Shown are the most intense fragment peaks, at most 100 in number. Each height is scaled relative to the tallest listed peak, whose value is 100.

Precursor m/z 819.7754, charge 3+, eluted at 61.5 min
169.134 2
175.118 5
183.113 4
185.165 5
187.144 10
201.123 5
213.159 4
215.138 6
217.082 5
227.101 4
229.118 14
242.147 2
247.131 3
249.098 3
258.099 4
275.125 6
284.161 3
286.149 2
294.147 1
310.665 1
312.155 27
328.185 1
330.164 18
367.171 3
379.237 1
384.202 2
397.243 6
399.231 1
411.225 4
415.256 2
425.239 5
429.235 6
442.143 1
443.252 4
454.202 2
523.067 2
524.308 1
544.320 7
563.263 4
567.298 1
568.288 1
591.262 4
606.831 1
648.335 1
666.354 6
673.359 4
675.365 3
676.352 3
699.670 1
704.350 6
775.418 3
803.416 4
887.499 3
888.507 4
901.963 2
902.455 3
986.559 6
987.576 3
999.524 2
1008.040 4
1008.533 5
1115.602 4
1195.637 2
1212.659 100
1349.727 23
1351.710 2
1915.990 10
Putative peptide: IDTIVISTQHHPEVTLEQIQR
Reliability: 0.99
Next best: none
PTMs: none | Elemental formula: C107H177N31O35 | Protein match: S-adenosylmethionine synthase (metK, A0A0B6AEU3) | Residues: 195-215 | Protein's organism: Priestia megaterium | Measured neutral mass: 2456.304 Da | Stretches of unproven order: I1-D2, S7-H10, T15-L16, Q18-Q20
Marked peaks: y1+ at 175.118, internal IV-CO at 185.165, internal TI-CO at 187.144, a2+ at 201.123, internal IV at 213.159, internal TI at 215.138, internal DT at 217.082, internal PE at 227.101, b2+ at 229.118, internal HH-CO at 247.131, internal HH at 275.125, y2-NH3+ at 286.149, b3-H2O+ at 312.155, y5-H2O++ at 328.185, b3+ at 330.164, internal TQH at 367.171, y3-NH3+ at 399.231, a4+ at 415.256, b4-H2O+ at 425.239, internal DTIV at 429.235, b4+ at 443.252, internal STQH at 454.202, b5-H2O+ at 524.308, y4+ at 544.320, y10++ at 606.831, y11-H2O++ at 666.354, y5+ at 673.359, y11++ at 675.365, y7+ at 887.499, y7+ 13C at 888.507, y15++ at 901.963, y8+ at 986.559, y17-NH3++ at 999.524, y17++ at 1008.040, y17++ 13C at 1008.533, y9+ at 1115.602, y10-NH3+ at 1195.637, y10+ at 1212.659, y11+ at 1349.727, y16+ at 1915.990

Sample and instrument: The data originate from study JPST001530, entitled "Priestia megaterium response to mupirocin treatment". Taxonomy: Priestia megaterium NBRC 15308 = ATCC 14581. Cleavage enzyme: trypsin. Source instrument: Q Exactive.